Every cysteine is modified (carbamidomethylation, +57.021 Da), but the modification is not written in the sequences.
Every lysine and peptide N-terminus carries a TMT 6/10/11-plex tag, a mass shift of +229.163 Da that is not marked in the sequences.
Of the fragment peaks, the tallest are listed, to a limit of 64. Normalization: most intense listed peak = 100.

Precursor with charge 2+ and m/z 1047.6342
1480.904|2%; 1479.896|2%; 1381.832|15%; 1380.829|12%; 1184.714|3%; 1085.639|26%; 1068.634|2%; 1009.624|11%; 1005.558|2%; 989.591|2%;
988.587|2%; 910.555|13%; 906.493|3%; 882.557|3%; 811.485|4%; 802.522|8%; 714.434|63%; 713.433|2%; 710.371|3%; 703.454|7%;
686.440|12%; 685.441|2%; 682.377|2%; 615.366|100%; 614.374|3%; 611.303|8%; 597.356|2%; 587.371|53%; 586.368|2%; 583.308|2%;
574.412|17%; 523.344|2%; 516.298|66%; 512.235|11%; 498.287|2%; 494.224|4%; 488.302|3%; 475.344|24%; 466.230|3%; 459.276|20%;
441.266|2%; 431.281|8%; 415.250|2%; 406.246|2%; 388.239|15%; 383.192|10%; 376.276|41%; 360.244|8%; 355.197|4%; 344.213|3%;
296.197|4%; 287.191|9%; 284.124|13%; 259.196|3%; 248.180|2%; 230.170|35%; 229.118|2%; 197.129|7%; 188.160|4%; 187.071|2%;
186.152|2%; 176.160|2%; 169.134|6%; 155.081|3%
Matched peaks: 376.276 [y1 +K], 475.344 [y2 +V], 574.412 [y3 +V], 703.454 [y4 +E], 802.522 [y5 +V], 988.587 [y7 +GE], 1085.639 [y8 +P], 1184.714 [y9 +V], 1380.829 [y11 +PV], 1479.896 [y12 +V], 287.191 [b1 +G], 388.239 [b2 +T], 459.276 [b3 +A], 516.298 [b4 +G], 615.366 [b5 +V], 714.434 [b6 +V], 811.485 [b7 +P], 910.555 [b8 +V], 1009.624 [b9 +V], 685.441 [y4-H2O], 441.266 [b3-H2O], 498.287 [b4-H2O], 597.356 [b5-H2O], 259.196 [a1], 360.244 [a2], 431.281 [a3], 488.302 [a4], 587.371 [a5], 686.440 [a6], 882.557 [a8], 155.081 [int. PG], 169.134 [int. VP-CO], 187.071 [int. GE], 197.129 [int. VP], 229.118 [int. EV], 284.124 [int. PGE], 296.197 [int. VVP], 383.192 [int. VPGE], 512.235 [int. PGEVE], 611.303 [int. PGEVEV], 230.170 [intact tag], 989.591 [y7 isotope], 1381.832 [y11 isotope], 1480.904 [y12 isotope]
Match: GTAGVVPVVPGEVEVVK
Confidence: almost certain
Mods: only the fixed ones
Monoisotopic mass: 2093.2502 Da
Error: +1.7 ppm
Explained intensity: 93%
Backbone bonds with an ion: 15 of 16
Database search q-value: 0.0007
Protein match: Mitogen-activated protein kinase 3 (Mapk3, Q63844)
Location: 17-33
Observed mass: 2093.254 Da
Order not fixed by the main ion series: G11-E12

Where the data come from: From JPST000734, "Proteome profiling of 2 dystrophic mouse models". Sample origin: Mus musculus. Experimental condition: strain: C57BL/6 background; material: tibialis anterior muscle; health: mixed: healthy and Duchenne muscular dystrophy models; multiplexed genotypes: wild type, mdx, mdx52 (3 mice each); fraction: IEF fraction 59. Digestion: trypsin. Fragmentation was carried out by HCD, with Q Exactive as the instrument.